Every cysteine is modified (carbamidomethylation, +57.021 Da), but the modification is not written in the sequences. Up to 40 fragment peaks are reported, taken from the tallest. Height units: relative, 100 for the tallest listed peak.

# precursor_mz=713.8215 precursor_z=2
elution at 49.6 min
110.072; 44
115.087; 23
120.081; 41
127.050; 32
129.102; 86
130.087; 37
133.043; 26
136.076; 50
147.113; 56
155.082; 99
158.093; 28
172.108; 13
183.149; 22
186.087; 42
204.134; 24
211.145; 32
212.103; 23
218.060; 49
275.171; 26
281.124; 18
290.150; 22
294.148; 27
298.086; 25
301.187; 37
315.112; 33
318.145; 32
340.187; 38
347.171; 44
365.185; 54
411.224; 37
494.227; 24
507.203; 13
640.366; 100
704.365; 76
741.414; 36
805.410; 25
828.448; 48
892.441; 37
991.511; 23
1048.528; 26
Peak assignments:
* 129.102 = y1-H2O
* 130.087 = y1-NH3
* 133.043 = a1
* 136.076 = immonium Y
* 147.113 = y1
* 212.103 = int. GPG
* 218.060 = b2
* 294.148 = y2
* 301.187 = y3-CH4SO
* 315.112 = b3
* 318.145 = int. PGY
* 340.187 = int. PLE
* 365.185 = y3
* 411.224 = int. PLEA
* 494.227 = y4
* 640.366 = y6-CH4SO
* 704.365 = y6
* 741.414 = y7-CH4SO
* 805.410 = y7
* 828.448 = y8-CH4SO
* 892.441 = y8
* 991.511 = y9-CH4SO
* 1048.528 = y10-CH4SO
Leading candidate: CGPGYSTPLEAM(ox)K
P(correct): 0.99
Formula: C60H95N15O21S2
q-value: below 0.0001
Organism: Mus musculus
Order not fixed by the main ion series: C1-G2, G4-Y5, P8-L9

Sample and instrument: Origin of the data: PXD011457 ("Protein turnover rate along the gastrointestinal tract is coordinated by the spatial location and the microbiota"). Derived from Mus musculus. Protease used: trypsin. The method of fragmentation was HCD.